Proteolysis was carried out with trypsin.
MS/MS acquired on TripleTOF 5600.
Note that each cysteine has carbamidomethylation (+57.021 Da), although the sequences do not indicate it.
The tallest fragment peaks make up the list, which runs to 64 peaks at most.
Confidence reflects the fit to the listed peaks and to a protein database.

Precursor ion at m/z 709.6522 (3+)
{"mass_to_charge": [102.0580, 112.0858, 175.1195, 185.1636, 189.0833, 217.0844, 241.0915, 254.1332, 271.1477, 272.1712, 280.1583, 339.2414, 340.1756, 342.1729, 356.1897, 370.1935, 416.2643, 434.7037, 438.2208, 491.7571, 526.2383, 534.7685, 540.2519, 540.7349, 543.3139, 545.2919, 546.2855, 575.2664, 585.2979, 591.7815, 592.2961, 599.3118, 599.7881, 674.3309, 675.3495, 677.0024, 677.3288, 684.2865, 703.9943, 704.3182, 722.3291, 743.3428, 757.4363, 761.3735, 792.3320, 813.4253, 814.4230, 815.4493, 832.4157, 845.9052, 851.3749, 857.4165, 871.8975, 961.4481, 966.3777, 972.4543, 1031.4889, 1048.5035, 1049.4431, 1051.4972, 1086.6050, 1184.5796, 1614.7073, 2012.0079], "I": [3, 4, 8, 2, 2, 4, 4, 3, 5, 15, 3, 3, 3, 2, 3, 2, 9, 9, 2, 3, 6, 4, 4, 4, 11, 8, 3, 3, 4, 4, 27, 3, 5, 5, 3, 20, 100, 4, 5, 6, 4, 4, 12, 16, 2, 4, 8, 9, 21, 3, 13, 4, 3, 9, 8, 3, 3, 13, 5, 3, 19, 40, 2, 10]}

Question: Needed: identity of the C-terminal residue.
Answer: Arginine (R).

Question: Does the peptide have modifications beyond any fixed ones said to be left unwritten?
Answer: Reportable modification: yes; phosphorylation on S3.

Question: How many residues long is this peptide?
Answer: Number of residues: 18.

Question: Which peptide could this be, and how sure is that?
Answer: RNS(ph)RGEGEISEASEEQIR 99%

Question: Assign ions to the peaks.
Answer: 175.1195 (y1+), 416.2643 (y3+), 761.3735 (y6+), 832.4157 (y7+), 961.4481 (y8+), 1048.5035 (y9+), 674.3309 (y12++), 271.1477 (b2+), 966.3777 (b8+), 340.1756 (b3-H3PO4+), 434.7037 (b8-H3PO4++), 534.7685 (b10-H3PO4++), 677.0024 (p-H3PO4+++), 112.0858 (imm R-NH3)

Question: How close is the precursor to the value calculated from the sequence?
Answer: Calculated m/z 709.6536 implies an error of -2.0 ppm.